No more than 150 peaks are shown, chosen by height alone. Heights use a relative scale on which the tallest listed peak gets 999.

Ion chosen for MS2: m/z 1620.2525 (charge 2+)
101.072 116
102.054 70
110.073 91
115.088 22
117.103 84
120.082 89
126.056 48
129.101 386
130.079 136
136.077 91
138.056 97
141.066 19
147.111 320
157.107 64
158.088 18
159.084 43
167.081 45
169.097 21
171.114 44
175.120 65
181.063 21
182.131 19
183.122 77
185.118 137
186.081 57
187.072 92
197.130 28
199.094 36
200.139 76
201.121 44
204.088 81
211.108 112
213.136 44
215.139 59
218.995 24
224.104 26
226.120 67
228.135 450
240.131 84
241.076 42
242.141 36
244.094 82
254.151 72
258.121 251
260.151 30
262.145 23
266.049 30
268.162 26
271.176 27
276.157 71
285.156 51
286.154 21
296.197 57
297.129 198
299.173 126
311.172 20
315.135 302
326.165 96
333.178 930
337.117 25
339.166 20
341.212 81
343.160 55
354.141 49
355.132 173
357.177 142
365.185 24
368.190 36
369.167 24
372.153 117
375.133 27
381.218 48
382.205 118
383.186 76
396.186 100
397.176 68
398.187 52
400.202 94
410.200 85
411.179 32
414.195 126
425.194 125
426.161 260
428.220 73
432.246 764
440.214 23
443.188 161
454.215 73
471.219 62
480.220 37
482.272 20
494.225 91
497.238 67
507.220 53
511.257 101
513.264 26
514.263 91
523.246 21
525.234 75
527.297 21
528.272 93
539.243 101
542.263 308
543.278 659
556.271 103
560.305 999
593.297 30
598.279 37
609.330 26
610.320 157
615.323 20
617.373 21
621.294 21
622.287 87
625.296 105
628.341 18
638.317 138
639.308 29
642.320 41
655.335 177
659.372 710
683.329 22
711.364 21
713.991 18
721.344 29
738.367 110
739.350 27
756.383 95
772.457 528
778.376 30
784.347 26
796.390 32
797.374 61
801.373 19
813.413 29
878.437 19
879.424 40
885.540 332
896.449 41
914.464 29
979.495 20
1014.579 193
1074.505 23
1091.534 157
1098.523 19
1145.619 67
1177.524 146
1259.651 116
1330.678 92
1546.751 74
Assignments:
147.111,y1
276.157,y2
333.178,y3
432.246,y4
560.305,y5
659.372,y6
772.457,y7
885.540,y8
1014.579,y9
1145.619,y10
1259.651,y11
1330.678,y12
1546.751,y14
228.135,b2
357.177,b3
471.219,b4
542.263,b5
655.335,b6
756.383,b7
813.413,b8
914.464,b9
129.101,y1-H2O
543.278,y5-NH3
211.108,b2-NH3
339.166,b3-H2O
525.234,b5-NH3
638.317,b6-NH3
738.367,b7-H2O
739.350,b7-NH3
796.390,b8-NH3
896.449,b9-H2O
1098.523,b11-H2O
200.139,a2
514.263,a5
187.072,int(DA)
197.130,int(LT-H2O)
215.139,int(LT)
244.094,int(EN)
285.156,int(QVG)
299.173,int(NAL)
354.141,int(QEN-H2O)
372.153,int(QEN)
375.133,int(NME)
443.188,int(QENA)
101.072,immonium Q
102.054,immonium E
Sequences that fit:
1. VQENALTGTTTEM[Oxidation]DDASEANMELLVQVGEK	99%
Chemical formula: C132H219N35O55S2 | Monoisotopic mass: 3238.4857 Da | Precursor mass error: +1.5 ppm | Bond coverage: 21 of 29 | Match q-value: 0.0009 | Measured neutral mass: 3238.490 Da

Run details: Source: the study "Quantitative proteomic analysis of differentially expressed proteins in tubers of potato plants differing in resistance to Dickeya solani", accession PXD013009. Sampled organism(s): Solanum tuberosum. Recorded for this sample: material: tuber tissue. The digest was prepared with trypsin. For these measurements the instrument was Q Exactive.